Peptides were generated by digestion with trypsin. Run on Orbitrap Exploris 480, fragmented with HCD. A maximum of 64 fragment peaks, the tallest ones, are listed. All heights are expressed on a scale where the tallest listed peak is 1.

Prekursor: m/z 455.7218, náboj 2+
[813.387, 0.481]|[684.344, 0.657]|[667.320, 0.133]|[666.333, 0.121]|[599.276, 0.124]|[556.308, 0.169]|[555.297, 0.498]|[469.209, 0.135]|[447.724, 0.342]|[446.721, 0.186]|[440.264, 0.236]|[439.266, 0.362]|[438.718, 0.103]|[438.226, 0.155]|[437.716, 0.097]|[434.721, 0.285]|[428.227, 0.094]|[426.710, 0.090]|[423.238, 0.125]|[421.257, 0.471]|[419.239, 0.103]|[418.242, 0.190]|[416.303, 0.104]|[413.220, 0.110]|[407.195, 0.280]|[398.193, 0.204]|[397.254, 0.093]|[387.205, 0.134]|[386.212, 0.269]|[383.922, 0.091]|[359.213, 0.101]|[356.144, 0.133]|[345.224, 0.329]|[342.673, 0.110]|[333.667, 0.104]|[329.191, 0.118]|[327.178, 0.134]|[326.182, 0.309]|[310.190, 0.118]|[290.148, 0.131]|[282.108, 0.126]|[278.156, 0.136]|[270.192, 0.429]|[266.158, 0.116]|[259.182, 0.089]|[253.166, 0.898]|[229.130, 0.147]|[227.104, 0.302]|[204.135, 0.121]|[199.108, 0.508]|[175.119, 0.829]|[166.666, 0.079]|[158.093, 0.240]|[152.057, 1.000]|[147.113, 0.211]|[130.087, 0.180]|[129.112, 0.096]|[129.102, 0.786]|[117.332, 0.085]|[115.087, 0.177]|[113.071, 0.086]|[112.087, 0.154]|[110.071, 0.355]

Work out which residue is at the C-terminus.
R, that is, arginine.

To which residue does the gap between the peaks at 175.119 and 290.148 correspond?
The residue matching the gap of 115.029 is aspartate (D), residue mass 115.027.

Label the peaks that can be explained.
110.071 is imm. H, 112.087 is imm. R-NH3, 129.112 is imm. R, 158.093 is y1-NH3+, 175.119 is y1+, 199.108 is a2+, 227.104 is b2+, 278.156 is y4++, 290.148 is y2+, 333.667 is y5-H2O++, 342.673 is y5++, 356.144 is b3+, 398.193 is y6-H2O++, 407.195 is y6++, 418.242 is y3+, 446.721 is prec-H2O++, 555.297 is y4+, 666.333 is y5-H2O+, 667.320 is y5-NH3+, 684.344 is y5+, 813.387 is y6+

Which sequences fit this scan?
PEEHKDR
Confidence: 0.99
Alternatives: -